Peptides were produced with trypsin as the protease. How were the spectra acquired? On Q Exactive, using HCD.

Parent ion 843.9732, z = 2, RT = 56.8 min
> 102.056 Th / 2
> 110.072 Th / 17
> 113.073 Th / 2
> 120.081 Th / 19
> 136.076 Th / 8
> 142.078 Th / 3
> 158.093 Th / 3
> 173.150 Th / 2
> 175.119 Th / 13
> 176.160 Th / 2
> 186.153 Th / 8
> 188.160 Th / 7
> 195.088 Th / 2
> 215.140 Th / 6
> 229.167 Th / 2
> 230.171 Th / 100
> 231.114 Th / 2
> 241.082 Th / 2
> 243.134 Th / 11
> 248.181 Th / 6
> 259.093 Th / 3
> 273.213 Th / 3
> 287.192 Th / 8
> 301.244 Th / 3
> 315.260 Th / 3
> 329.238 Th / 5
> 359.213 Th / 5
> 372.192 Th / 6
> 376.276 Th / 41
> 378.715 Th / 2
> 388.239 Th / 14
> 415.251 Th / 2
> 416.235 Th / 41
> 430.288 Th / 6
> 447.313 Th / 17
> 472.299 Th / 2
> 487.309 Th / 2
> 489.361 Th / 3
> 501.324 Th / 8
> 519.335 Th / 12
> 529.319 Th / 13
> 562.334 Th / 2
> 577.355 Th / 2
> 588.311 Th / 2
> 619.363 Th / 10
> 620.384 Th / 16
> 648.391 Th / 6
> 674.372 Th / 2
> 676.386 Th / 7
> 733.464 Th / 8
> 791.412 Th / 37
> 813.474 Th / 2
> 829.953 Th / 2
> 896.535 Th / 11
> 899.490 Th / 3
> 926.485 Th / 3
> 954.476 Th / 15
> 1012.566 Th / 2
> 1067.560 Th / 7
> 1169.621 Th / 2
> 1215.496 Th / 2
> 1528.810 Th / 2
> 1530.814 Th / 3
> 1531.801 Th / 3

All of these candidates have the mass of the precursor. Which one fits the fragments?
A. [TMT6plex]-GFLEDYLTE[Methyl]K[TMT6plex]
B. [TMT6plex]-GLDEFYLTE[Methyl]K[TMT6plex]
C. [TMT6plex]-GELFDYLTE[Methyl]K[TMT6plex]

C - [TMT6plex]-GELFDYLTE[Methyl]K[TMT6plex]. Matched b and y ions stand at 10 for A, 9 for B and 12 for C.

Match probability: 90%
Assigned peaks:
* 102.056 = Imm-E
* 120.081 = Imm-F
* 136.076 = Imm-Y
* 215.140 = internal-LT
* 230.171 = intact tag
* 243.134 = internal-EL
* 287.192 = b1
* 376.276 = y1
* 388.239 = a2
* 416.235 = b2
* 501.324 = a3
* 519.335 = y2
* 529.319 = b3
* 620.384 = y3
* 648.391 = a4
* 676.386 = b4
* 733.464 = y4
* 791.412 = b5
* 896.535 = y5
* 926.485 = a6
* 954.476 = b6
* 1067.560 = b7